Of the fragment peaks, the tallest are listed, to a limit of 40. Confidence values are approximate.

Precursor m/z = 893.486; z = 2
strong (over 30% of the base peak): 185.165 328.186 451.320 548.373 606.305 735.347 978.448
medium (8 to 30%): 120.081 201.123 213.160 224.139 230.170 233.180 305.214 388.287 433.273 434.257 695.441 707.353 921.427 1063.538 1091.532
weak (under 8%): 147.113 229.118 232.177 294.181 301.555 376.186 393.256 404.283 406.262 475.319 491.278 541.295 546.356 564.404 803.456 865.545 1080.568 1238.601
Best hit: [TMTpro]-EGDEWGIFPK[TMTpro]
Match confidence: 99%
Formula: C71[13C]14H126N14[15N]4O23 | Monoisotopic mass: 1784.9594 Da | Bond coverage: 9 of 9 | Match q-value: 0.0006 | Measured neutral mass: 1784.957 Da
Ion assignments: 451.32 is y1 | 548.37 is y2 | 695.44 is y3 | 865.55 is y5 | 433.27 is y5^2+ | 434.26 is b1 | 491.28 is b2 | 606.31 is b3 | 735.35 is b4 | 921.43 is b5 | 978.45 is b6 | 1091.53 is b7 | 1238.60 is b8 | 406.26 is a1 | 707.35 is a4 | 1063.54 is a7 | 120.08 is immonium F | 305.21 is tag ion

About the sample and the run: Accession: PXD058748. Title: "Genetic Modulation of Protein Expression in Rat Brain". Organism(s): Rattus norvegicus. Sample conditions: material: whole brain. Peptides were produced with trypsin as the protease. The instrument was Orbitrap Fusion, and the fragmentation method was HCD.